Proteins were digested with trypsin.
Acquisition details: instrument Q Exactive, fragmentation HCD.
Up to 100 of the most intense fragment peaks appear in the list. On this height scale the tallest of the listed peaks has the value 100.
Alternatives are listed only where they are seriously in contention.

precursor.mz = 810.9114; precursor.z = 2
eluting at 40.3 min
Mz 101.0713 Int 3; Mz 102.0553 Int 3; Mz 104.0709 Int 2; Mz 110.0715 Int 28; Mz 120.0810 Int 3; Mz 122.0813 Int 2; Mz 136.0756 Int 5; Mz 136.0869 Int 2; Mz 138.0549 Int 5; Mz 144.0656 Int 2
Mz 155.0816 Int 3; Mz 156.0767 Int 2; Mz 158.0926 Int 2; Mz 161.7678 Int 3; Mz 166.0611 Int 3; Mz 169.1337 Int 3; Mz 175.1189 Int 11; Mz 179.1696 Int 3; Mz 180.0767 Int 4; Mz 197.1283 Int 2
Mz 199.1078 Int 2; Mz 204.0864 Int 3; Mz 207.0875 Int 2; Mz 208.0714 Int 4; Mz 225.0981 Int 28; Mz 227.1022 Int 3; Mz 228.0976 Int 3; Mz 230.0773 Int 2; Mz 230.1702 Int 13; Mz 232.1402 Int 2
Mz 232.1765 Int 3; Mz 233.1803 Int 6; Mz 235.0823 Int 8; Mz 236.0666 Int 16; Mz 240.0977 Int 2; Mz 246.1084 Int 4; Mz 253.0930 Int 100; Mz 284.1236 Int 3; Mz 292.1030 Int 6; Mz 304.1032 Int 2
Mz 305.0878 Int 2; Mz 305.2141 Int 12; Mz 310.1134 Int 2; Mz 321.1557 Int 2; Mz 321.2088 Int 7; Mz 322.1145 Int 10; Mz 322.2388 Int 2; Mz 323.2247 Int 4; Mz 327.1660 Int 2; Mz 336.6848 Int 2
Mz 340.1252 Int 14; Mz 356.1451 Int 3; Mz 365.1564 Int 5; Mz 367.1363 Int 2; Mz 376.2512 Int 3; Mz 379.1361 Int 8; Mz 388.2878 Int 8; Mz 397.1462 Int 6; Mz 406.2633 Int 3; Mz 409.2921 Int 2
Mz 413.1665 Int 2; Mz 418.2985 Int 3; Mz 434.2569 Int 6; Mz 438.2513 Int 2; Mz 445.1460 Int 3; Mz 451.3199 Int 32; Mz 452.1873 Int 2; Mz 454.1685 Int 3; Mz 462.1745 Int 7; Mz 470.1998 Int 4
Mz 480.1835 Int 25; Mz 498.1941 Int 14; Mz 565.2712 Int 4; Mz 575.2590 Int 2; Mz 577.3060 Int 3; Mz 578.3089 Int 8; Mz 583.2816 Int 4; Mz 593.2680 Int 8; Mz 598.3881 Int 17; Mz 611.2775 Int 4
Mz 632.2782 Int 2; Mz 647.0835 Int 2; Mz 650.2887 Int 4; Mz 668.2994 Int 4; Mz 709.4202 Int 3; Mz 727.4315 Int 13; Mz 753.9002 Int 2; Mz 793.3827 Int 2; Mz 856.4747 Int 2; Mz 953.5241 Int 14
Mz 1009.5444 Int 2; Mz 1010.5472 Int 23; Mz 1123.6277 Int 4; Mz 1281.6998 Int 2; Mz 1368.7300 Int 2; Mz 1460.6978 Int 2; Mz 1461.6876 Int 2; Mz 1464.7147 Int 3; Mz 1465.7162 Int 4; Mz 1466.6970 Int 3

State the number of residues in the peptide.
The peptide has 12 residues.

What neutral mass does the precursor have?
The expression (m/z − 1.00728) × 2 evaluates to 1619.808 Da.

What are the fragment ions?
102.0553 -> immonium E, 110.0715 -> immonium H, 120.0810 -> immonium F, 155.0816 -> int GP, 199.1078 -> int PE-CO, 225.0981 -> a2, 227.1022 -> int PE, 228.0976 -> int SGT-H2O, 235.0823 -> b2-H2O, 246.1084 -> int SGT, 253.0930 -> b2, 284.1236 -> int GPE, 305.2141 -> whole tag, 322.1145 -> b3-H2O, 340.1252 -> b3, 356.1451 -> int PEE, 379.1361 -> b4-H2O, 397.1462 -> b4, 413.1665 -> int GPEE, 451.3199 -> y1, 470.1998 -> a5, 480.1835 -> b5-H2O, 498.1941 -> b5, 583.2816 -> a6, 593.2680 -> b6-H2O, 598.3881 -> y2, 611.2775 -> b6, 650.2887 -> b7-H2O, 668.2994 -> b7, 709.4202 -> y3-H2O, 727.4315 -> y3, 856.4747 -> y4, 953.5241 -> y5, 1010.5472 -> y6, 1123.6277 -> y7, 1281.6998 -> y9, 1368.7300 -> y10

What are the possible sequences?
1. DHSGTLGPEEFK[+304.2071], 99%

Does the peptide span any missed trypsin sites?
None were missed.

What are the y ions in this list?
y1, y2, y3, y4, y5, y6, y7, y9 and y10.

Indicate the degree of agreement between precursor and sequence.
Compared with the calculated m/z (810.9131), the error amounts to -2.1 ppm.

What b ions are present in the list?
b2, b3, b4, b5, b6 and b7.